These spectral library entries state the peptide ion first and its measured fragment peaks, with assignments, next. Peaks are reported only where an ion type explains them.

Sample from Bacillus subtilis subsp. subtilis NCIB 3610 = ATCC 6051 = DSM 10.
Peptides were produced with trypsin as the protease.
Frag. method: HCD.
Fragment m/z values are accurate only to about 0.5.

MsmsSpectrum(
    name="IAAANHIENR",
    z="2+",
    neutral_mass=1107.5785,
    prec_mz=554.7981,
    peaks=[(256.14, 35, "b3"), (272.09, 5, "y2-NH3"), (289.17, 37, "y2"), (299.17, 7, "a4"), (327.17, 9, "b4"), (334.81, 20, "y5 2+"), (391.80, 23, "y6 2+"), (424.26, 3, "b5-NH3"), (427.39, 32, "y7 2+"), (441.18, 4, "b5"), (462.88, 100, "y8 2+"), (498.39, 97, "y9 2+"), (531.22, 39, "y4"), (532.26, 11, "y4 13C"), (550.27, 7, "a6"), (578.20, 14, "b6"), (668.27, 40, "y5"), (669.32, 9, "y5 13C"), (691.26, 7, "b7"), (765.31, 5, "y6-NH3"), (782.28, 42, "y6"), (783.29, 11, "y6 13C"), (820.33, 8, "b8"), (821.31, 3, "b8 13C"), (836.31, 4, "y7-NH3"), (853.42, 32, "y7"), (854.48, 6, "y7 13C"), (907.30, 6, "y8-NH3"), (924.33, 47, "y8"), (925.37, 20, "y8 13C"), (995.45, 19, "y9"), (996.43, 7, "y9 13C")]
)
Confidence: confident

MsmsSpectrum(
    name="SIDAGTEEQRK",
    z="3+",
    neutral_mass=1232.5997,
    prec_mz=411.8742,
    peaks=[(201.13, 11, "b2"), (303.13, 9, "y2"), (316.14, 4, "b3"), (345.18, 11, "y5 2+ or y9 3+"), (395.96, 19, "y6 2+"), (414.18, 5, "y3-NH3"), (424.37, 51, "y7 2+"), (431.28, 22, "y3"), (432.28, 6, "y3 13C"), (450.86, 13, "y8-H2O 2+"), (459.89, 44, "y8 2+"), (517.35, 100, "y9 2+"), (542.26, 5, "y4-H2O"), (560.22, 24, "y4"), (561.12, 10, "y4 13C"), (689.27, 30, "y5"), (690.36, 9, "y5 13C"), (790.28, 11, "y6"), (791.29, 5, "y6 13C"), (847.30, 27, "y7"), (848.33, 12, "y7 13C")]
)
Confidence: confident